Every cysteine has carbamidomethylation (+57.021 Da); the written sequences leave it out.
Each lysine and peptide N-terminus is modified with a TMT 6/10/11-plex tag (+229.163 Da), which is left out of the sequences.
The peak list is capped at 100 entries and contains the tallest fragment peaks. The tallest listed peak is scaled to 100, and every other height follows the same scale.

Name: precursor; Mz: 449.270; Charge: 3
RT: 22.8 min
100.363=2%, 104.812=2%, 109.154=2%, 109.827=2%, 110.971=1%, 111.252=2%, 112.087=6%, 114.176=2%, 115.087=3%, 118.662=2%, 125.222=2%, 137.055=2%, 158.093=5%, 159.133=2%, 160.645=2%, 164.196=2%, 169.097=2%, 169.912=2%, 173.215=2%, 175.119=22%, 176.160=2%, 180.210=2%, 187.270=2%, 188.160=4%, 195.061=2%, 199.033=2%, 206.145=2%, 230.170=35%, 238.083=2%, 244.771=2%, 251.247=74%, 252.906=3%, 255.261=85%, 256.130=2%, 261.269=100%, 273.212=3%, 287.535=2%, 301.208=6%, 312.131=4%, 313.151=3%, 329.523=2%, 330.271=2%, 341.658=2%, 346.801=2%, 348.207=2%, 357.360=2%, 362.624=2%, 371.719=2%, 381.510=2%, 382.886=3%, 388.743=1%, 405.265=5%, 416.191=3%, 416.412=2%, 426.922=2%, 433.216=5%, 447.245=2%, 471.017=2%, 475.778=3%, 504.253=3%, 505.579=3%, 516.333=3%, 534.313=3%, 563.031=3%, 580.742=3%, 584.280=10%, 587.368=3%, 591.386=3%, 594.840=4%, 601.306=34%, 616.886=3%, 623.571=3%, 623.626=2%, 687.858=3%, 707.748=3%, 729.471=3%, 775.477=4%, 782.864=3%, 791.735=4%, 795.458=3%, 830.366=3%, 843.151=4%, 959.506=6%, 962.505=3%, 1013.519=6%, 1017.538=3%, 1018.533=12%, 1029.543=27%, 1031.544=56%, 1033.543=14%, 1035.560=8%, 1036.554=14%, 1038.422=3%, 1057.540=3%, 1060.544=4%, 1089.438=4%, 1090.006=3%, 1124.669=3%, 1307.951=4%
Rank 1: ASKPASGNR (fairly confident)
Monoisotopic mass: 1344.7879 Da; Intensity explained: 18%; Backbone bonds with an ion: 5 of 8; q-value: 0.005; Residues the ladder does not order: S2-K3, S6-N8
What each peak is: 175.119 = y1+ | 433.216 = y4+ | 504.253 = y5+ | 601.306 = y6+ | 301.208 = b1+ | 158.093 = y1-NH3+ | 416.191 = y4-NH3+ | 584.280 = y6-NH3+ | 273.212 = a1+ | 112.087 = immonium R-NH3 | 230.170 = cleaved tag

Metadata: organism=Mytilus galloprovincialis. Digestion enzyme: trypsin. These spectra were measured on LTQ Orbitrap Elite.